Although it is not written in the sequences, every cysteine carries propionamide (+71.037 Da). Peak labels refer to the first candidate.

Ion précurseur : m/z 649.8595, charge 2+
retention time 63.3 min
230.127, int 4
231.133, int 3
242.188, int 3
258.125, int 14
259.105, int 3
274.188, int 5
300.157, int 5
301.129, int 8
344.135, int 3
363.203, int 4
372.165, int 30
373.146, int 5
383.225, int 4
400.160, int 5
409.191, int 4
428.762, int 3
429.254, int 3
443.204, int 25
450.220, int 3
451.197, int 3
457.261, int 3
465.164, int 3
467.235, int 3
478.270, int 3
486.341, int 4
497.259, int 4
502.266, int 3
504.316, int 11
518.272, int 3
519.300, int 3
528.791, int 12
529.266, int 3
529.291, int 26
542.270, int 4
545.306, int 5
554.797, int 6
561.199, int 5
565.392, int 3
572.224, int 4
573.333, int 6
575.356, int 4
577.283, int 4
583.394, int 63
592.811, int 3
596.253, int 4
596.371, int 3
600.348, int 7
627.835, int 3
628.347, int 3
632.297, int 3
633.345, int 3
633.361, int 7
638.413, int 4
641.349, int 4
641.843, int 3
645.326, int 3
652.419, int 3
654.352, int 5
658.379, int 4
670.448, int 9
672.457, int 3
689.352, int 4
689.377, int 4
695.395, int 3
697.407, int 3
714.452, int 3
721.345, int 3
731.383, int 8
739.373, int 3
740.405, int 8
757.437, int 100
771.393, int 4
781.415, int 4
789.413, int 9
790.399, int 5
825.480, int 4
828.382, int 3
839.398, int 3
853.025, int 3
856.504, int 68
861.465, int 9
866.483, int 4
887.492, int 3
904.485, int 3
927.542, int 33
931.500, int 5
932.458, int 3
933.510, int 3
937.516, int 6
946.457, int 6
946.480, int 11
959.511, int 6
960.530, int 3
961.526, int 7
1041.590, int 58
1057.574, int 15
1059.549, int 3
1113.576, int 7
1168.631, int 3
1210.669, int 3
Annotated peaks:
| m/z | ion |
|---|---|
| 274.188 | y2 +VR |
| 486.341 | y4 +LV |
| 583.394 | y5 +P |
| 757.437 | y6 +C |
| 856.504 | y7 +V |
| 428.762 | y7++ |
| 927.542 | y8 +A |
| 1041.590 | y9 +N |
| 258.125 | b2 +AW |
| 372.165 | b3 +N |
| 443.204 | b4 +A |
| 542.270 | b5 +V |
| 740.405 | y6-NH3 |
| 230.127 | a2 |
| 641.349 | precursor-NH3++ |
| 301.129 | int. WN |
Sequence: AWNAVCPLVVR (near certain, 99%)
Modifications: only the fixed ones
Molecular formula: C59H95N17O14S
Calculated mass: 1297.6965 Da
Share of listed intensity explained: 52%
Backbone bonds with an ion: 7 of 10
Protein: CYFIP-related Rac1 interactor A (CYRIA, Q9H0Q0)
Position in protein: 78-88
Taxon: Homo sapiens

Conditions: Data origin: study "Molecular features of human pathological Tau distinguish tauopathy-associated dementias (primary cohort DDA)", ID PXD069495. The analysed material came from Homo sapiens. Sample details: material: cerebral cortex; clinical group: chronic traumatic encephalopathy; extract: sarkosyl-insoluble fraction. Digestion: trypsin. Source instrument: timsTOF Pro.